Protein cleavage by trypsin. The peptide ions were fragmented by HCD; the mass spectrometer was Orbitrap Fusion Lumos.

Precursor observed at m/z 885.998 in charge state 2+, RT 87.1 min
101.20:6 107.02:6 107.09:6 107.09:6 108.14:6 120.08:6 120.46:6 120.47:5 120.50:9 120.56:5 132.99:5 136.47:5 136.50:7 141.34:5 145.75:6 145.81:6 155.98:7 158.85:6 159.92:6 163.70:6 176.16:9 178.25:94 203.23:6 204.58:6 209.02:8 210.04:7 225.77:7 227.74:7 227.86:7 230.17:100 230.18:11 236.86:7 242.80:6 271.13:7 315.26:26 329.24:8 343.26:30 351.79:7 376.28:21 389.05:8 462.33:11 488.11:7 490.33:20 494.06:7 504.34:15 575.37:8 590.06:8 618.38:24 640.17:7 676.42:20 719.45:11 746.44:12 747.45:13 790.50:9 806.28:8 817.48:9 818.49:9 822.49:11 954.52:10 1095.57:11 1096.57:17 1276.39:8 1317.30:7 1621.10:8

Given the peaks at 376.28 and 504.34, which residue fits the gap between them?
The difference is 128.06, which corresponds to glutamine (Q), residue mass 128.06.

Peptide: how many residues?
The peptide is 11 residues long.

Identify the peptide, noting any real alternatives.
[+229.1629]-LFQQAYDTAQK[+229.1629]
How sure: near certain, 99%
Other contenders: none in contention

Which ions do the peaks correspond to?
whole tag = 230.17; b1 = 343.26; a1 = 315.26; b3 = 618.38; y1 = 376.28; b2 = 490.33; y4 = 676.42; y2 = 504.34; b4 = 746.44; a2 = 462.33; b7 = 1095.57; y6 = 954.52; b5+i = 818.49; b5 = 817.48; y3 = 575.37; Imm-F = 120.08

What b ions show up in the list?
b1, b2, b3, b4, b5 and b7.

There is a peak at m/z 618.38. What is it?
You are looking at b3 at m/z 618.38, which corresponds to the first 3 residues (LFQ), charge 1+.

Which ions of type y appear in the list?
y1, y2, y3, y4 and y6.